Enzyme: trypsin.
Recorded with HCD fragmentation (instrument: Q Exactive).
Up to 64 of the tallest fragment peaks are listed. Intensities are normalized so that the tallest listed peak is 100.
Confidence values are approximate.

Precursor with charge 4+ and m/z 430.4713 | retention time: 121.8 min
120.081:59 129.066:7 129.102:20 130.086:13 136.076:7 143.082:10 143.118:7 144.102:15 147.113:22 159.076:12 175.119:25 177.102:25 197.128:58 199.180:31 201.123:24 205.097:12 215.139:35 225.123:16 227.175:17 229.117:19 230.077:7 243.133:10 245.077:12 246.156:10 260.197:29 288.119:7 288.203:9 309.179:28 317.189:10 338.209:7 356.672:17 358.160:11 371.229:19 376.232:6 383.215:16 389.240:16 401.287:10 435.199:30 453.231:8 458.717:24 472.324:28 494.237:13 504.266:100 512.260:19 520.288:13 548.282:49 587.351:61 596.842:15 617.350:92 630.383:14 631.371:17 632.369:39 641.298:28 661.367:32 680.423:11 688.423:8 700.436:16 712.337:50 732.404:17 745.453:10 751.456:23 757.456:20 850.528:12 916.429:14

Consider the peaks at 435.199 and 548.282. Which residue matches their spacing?
Observed 113.083, residue mass 113.084, matched to leucine or isoleucine (L/I).

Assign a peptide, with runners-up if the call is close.
YRDLLAAGFAEEHAR (near certain)

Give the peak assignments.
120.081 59 imm(F)
129.066 7 ?
129.102 20 ?
130.086 13 ?
136.076 7 imm(Y)
143.082 10 ?
143.118 7 ?
144.102 15 ?
147.113 22 ?
159.076 12 ?
175.119 25 y1
177.102 25 ?
197.128 58 ?
199.180 31 ?
201.123 24 ?
205.097 12 ?
215.139 35 ?
225.123 16 ?
227.175 17 ?
229.117 19 ?
230.077 7 ?
243.133 10 ?
245.077 12 ?
246.156 10 y2
260.197 29 ?
288.119 7 ?
288.203 9 ?
309.179 28 ?
317.189 10 ?
338.209 7 ?
356.672 17 y6^2+
358.160 11 ?
371.229 19 ?
376.232 6 ?
383.215 16 y3
389.240 16 ?
401.287 10 ?
435.199 30 b3
453.231 8 ?
458.717 24 y8^2+
472.324 28 ?
494.237 13 y9^2+
504.266 100 b9^2+
512.260 19 y4
520.288 13 a4
548.282 49 b4
587.351 61 ?
596.842 15 ?
617.350 92 ?
630.383 14 ?
631.371 17 ?
632.369 39 ?
641.298 28 y5
661.367 32 b5
680.423 11 ?
688.423 8 ?
700.436 16 ?
712.337 50 y6
732.404 17 b6
745.453 10 ?
751.456 23 ?
757.456 20 ?
850.528 12 ?
916.429 14 y8

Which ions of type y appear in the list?
y1, y2, y3, y4, y5, y6, y8 and y9.